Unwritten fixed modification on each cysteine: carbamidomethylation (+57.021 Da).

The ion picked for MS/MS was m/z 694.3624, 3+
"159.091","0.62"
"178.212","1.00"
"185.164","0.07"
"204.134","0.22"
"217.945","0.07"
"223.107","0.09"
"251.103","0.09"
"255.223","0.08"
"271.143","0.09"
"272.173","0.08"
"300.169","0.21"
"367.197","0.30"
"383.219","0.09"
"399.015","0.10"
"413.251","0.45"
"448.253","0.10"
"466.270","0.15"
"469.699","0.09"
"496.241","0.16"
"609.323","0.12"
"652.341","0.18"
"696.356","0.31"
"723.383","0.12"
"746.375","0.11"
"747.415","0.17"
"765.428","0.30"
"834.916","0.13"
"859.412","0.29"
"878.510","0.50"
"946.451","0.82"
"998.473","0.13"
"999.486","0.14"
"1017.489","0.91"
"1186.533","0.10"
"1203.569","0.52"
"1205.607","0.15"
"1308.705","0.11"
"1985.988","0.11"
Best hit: GK(gg)LPGPTLWASYSLEYGK 0.99
Mods: a diglycine remnant of ubiquitin on K2
Elemental formula: C97H145N23O28
Calculated mass: 2080.0629 Da
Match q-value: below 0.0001
Protein: Adenine phosphoribosyltransferase (APRT, P07741)
Organism: Homo sapiens
Observed mass: 2080.065 Da
Order taken from the database: G1-K2, P4-T7, G17-K18
Peak annotations: W immonium (159.09), y(2) (204.13), int SY-CO (223.11), int SY (251.10), a(2) (272.17), b(2) (300.17), y(3) (367.20), b(7) 2+ (383.22), b(3) (413.25), y(4) (496.24), y(5) (609.32), int PGPTLW (652.34), y(6) (696.36), b(7)-H2O (747.42), b(7) (765.43), y(15) 2+ (834.92), y(7) (859.41), b(8) (878.51), y(8) (946.45), y(9)-H2O (999.49), y(9) (1017.49), y(10)-NH3 (1186.53), y(10) (1203.57)

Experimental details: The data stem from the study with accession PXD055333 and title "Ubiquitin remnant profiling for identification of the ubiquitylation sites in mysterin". The sample was taken from Homo sapiens. The proteins had been digested by trypsin. Spectra from Orbitrap Fusion Lumos, fragmentation method HCD.